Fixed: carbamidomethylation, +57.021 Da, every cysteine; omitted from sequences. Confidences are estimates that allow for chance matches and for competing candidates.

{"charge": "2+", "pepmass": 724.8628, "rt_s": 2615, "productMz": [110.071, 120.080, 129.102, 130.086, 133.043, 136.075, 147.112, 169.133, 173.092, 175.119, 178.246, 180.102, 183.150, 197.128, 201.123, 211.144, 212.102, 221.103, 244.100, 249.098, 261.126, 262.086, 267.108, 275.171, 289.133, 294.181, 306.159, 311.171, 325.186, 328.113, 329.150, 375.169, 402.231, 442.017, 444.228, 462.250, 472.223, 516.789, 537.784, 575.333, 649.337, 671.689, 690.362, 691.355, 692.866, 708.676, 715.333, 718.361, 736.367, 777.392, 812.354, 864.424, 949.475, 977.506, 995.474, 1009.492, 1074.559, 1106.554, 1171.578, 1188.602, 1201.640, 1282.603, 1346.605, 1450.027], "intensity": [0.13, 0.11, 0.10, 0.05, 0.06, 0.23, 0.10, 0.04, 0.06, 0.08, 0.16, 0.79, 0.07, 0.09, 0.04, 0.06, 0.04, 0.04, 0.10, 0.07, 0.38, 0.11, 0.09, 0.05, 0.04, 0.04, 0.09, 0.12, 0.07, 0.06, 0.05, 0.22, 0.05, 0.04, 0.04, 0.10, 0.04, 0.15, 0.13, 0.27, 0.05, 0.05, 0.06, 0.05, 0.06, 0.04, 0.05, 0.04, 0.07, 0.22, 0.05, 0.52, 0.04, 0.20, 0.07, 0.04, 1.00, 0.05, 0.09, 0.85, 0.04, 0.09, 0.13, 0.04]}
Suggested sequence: IM[Oxidation]NPLSSDLGVMR (confidence 99%)
Modifications: oxidation on M2
Chemical formula: C60H105N17O20S2
Monoisotopic mass: 1447.7163 Da
Cleavages seen: 10 of 12
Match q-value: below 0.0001
Source protein: Phenylalanine--tRNA ligase beta subunit (pheT, A0A2A6EHW7)
Precursor neutral mass: 1447.711 Da
Stretches of unproven order: I1-M2, G10-V11
Marked peaks:
175.119	y1 +R
306.159	y2 +M
462.250	y4 +GV
575.333	y5 +L
690.362	y6 +D
777.392	y7 +S
864.424	y8 +S
977.506	y9 +L
1074.559	y10 +P
537.784	y10 2+
1188.602	y11 +N
261.126	b2 +IM[Oxidation]
375.169	b3 +N
472.223	b4 +P
289.133	y2-NH3
1171.578	y11-NH3
197.128	b2-CH4SO
311.171	b3-CH4SO
444.228	a4
692.866	precursor-CH4SO 2+
183.150	internal PL-CO
201.123	internal LS
211.144	internal PL
212.102	internal NP
262.086	internal M[Oxidation]N
325.186	internal NPL

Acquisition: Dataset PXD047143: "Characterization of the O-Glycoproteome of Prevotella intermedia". Source organism: Prevotella intermedia ATCC 25611 = DSM 20706. Digestion was done with trypsin. Recorded on Orbitrap Fusion Lumos.